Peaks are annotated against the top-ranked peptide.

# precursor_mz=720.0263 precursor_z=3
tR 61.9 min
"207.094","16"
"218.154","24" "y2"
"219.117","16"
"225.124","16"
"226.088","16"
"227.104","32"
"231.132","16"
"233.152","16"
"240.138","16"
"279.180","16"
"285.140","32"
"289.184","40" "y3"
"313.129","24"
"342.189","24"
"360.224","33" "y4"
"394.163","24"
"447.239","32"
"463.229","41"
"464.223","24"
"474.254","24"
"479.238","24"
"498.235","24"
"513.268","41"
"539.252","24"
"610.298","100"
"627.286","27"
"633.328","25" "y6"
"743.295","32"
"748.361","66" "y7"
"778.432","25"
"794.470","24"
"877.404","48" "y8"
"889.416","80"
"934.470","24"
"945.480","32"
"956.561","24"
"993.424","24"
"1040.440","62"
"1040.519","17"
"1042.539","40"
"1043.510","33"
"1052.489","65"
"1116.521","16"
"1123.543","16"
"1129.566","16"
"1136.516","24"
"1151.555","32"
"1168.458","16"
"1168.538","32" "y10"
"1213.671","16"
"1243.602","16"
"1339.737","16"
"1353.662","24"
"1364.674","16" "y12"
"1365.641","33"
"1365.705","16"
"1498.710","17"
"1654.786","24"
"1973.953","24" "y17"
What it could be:
1. LAPEVHFPVQYEDC[Carbamidomethyl]LAAAK	very strong
Calculated mass: 2157.0565 Da
Share of listed intensity explained: 18%
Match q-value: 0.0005

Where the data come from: The sample was prepared from Oncorhynchus mykiss. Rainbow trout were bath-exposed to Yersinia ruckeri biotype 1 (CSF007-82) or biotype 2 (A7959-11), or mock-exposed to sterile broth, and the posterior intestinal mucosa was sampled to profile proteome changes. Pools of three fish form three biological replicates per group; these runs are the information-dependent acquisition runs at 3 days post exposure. The sample: material: posterior intestinal mucosa; treatment: Yersinia ruckeri biotype 1 (CSF007-82) bath exposure; time: 3 days post exposure; extract: FASP tryptic digest. Proteins were subjected to digestion with trypsin. Instrument = TripleTOF 5600.